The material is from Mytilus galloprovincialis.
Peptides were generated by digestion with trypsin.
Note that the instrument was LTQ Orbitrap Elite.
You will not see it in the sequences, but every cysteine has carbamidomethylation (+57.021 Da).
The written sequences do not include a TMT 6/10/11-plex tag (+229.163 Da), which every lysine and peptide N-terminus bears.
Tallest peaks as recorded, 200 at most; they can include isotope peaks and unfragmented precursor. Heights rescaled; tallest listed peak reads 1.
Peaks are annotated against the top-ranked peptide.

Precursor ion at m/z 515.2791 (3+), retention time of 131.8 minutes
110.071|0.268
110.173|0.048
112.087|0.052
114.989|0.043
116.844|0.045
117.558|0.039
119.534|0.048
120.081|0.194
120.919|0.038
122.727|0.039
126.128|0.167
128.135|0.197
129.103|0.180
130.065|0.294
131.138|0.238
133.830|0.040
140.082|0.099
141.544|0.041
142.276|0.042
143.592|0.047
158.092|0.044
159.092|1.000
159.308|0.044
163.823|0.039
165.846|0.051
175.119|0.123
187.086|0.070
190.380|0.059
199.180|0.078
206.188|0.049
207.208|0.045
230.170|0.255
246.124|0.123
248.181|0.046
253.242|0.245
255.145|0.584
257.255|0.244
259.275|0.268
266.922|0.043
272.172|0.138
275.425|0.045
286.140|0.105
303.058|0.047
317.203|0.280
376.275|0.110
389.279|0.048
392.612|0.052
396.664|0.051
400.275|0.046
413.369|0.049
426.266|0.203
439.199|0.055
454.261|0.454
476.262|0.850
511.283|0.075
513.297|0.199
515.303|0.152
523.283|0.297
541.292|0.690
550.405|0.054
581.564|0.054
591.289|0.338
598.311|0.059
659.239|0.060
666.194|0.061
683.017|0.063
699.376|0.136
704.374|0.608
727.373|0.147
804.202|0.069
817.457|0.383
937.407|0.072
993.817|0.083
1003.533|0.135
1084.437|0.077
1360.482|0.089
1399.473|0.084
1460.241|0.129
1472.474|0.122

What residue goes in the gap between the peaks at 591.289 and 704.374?
The spacing of 113.085 matches leucine or isoleucine (L/I), whose residue mass is 113.084.

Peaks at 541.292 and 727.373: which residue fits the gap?
With a residue mass of 186.079, tryptophan (W) matches the gap of 186.081.

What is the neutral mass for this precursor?
M = (m/z − 1.00728) × 3 = 1542.815 Da.

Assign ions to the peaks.
y1 175.119 | y2 272.172 | y4 476.262 | y5 591.289 | y6 704.374 | y7 817.457 | y8 1003.533 | b1 317.203 | b2 454.261 | b3 541.292 | b4 727.373 | y1-NH3 158.092 | y2-NH3 255.145 | b3-H2O 523.283 | a2 426.266 | a3 513.297 | a4 699.376 | int(LDG) 286.140 | immonium H 110.071 | immonium R-NH3 112.087 | immonium F 120.081 | immonium W 159.092 | whole tag 230.170 | tag reporter 126.128 | tag reporter 128.135 | tag reporter 131.138

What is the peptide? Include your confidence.
- SHSWLLDGFPR (confidence 99%)

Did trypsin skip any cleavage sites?
No site was missed.

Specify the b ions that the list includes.
b1, b2, b3 and b4.

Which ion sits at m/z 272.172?
mz=272.172; ion=y2; description=the last 2 residues (PR), charge 1+

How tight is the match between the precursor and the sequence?
Error +0.6 ppm vs. calculated m/z 515.2788.